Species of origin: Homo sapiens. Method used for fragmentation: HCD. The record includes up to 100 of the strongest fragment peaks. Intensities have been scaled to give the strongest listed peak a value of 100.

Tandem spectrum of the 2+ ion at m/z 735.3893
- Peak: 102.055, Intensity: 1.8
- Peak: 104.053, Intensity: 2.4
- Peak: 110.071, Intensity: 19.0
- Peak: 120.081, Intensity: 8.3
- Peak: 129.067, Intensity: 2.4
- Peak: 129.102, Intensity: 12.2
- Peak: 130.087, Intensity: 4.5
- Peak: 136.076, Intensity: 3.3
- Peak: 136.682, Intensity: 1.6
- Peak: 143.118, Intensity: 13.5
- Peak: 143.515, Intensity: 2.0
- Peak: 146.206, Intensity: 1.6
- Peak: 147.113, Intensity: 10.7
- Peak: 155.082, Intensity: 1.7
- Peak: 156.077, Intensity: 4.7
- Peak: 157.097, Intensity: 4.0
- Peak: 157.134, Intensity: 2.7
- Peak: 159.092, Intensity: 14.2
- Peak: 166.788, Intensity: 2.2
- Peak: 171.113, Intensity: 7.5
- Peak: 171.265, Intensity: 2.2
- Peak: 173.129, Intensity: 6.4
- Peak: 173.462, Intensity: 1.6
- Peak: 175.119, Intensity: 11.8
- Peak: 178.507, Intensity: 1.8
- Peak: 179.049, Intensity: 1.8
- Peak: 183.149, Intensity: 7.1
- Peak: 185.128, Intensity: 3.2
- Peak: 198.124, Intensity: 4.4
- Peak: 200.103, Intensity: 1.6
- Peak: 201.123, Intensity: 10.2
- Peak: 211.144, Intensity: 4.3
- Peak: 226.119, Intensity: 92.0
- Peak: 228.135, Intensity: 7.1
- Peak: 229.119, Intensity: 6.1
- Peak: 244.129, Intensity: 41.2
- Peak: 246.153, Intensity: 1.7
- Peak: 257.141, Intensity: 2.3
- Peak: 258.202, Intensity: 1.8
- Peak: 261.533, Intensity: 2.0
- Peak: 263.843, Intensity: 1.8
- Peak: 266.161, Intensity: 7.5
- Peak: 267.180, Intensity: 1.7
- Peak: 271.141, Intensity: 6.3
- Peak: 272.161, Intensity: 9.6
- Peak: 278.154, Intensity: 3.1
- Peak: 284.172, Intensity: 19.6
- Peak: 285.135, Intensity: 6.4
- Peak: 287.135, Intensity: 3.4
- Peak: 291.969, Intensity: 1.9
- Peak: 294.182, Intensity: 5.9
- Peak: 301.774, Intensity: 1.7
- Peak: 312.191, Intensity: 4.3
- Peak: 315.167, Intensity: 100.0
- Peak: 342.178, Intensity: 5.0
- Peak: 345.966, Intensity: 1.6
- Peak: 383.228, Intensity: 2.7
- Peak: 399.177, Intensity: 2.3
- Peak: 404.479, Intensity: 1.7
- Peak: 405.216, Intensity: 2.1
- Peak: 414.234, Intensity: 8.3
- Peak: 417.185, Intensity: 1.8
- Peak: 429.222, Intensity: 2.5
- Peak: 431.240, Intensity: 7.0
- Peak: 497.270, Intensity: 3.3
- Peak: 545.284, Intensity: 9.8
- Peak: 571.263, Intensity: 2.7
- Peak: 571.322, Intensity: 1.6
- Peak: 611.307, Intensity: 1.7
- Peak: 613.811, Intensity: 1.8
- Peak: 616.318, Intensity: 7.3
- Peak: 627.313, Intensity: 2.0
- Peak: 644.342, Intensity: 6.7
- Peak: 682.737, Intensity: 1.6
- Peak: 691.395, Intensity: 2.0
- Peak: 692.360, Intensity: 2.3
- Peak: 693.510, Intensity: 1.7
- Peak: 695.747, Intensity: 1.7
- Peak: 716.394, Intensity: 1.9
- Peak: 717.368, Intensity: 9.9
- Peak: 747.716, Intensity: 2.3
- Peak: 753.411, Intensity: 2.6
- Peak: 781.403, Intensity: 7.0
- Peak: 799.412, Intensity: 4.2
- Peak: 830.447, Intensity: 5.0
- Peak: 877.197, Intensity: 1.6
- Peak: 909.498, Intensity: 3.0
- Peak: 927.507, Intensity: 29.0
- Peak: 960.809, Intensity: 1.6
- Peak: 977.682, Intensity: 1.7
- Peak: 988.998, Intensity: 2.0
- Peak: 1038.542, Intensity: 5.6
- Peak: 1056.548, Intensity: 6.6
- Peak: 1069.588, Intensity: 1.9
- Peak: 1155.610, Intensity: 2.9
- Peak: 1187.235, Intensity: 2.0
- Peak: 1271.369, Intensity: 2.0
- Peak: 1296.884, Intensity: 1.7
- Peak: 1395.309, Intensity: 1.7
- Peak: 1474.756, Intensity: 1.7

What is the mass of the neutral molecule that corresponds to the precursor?
Neutral mass: 1468.764 Da; formula: (m/z − 1.00728) × 2.

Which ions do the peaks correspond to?
y1 147.113 | y2 284.172 | y3 431.240 | y4 545.284 | y5 616.318 | y6 717.368 | y7 830.447 | y8 927.507 | y9 1056.548 | y10 1155.610 | b2 244.129 | b3 315.167 | b4 414.234 | b7 753.411 | y1-H2O 129.102 | y1-NH3 130.087 | y2-H2O 266.161 | y8-H2O 909.498 | y9-H2O 1038.542 | b2-H2O 226.119 | internal AV-CO 143.118 | internal LA-CO 157.134 | internal AV 171.113 | internal PL-CO 183.149 | internal LA 185.128 | internal VE-CO 201.123 | internal PL 211.144 | internal VE 229.119 | internal FH-CO 257.141 | internal FH 285.135 | internal TAN 287.135 | internal PLT-H2O 294.182 | internal PLT 312.191 | internal PLTA 383.228 | internal NFH 399.177 | internal PLTAN 497.270 | internal PLTANF 644.342 | imm E 102.055 | imm H 110.071 | imm F 120.081

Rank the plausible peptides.
[Carbamyl]-SLAVEPLTANFHK, confident

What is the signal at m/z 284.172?
The peak at m/z 284.172 is assigned to y2, which represents the last 2 residues (HK), charge 1+.

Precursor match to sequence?
theoretical_mz=735.3910; error=-2.3 ppm.

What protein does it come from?
Gamma-glutamyl hydrolase (GGH, Q92820), residues 184 to 196.

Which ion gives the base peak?
m/z 315.167 is identified as b3, representing the first 3 residues (SLA), charge 1+.